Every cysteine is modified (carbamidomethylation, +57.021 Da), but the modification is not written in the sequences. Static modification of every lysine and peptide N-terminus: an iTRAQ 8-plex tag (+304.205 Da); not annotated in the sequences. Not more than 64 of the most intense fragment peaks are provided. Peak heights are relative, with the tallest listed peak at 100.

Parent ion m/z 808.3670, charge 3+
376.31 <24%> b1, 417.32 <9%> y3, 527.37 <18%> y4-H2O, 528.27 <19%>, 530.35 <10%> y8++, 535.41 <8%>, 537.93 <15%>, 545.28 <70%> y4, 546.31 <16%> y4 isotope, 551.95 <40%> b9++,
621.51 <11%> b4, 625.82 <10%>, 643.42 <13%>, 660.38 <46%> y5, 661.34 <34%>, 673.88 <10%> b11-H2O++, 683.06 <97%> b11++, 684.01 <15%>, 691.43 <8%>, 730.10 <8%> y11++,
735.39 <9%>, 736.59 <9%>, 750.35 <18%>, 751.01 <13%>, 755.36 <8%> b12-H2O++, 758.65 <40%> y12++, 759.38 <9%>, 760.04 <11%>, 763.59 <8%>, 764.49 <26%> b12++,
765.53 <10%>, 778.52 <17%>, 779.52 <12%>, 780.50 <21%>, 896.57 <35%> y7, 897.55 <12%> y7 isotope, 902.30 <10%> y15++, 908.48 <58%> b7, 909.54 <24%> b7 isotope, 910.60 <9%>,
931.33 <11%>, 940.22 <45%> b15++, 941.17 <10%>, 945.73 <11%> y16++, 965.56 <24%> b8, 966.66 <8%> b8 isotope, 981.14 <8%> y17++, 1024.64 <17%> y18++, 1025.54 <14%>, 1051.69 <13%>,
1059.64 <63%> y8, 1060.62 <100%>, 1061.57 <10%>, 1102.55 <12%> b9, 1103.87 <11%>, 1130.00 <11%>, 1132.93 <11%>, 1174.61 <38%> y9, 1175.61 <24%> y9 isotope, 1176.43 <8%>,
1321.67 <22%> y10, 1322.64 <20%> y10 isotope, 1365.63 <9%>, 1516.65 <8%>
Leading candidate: ASASGDDGHFDYVHDQNQR (prob. 0.99)
Modified residues: only the fixed ones; Elemental formula: C94[13C]7H147N32[15N]O37; Theoretical neutral mass: 2422.0841 Da; Matched intensity: 64%; Neutral mass: 2422.079 Da; Residues the ladder does not order: G5-D7, V13-H14, N17-R19

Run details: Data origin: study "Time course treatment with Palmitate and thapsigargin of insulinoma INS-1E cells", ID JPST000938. Sampled organism(s): Rattus rattus. The sample: material: INS-1E insulinoma cells; strain: INS-1E. The peptides result from digestion with trypsin. Spectra were acquired by CID fragmentation; the instrument was LTQ Orbitrap Velos. Fragments were measured at unit resolution, so match them within 0.5 m/z.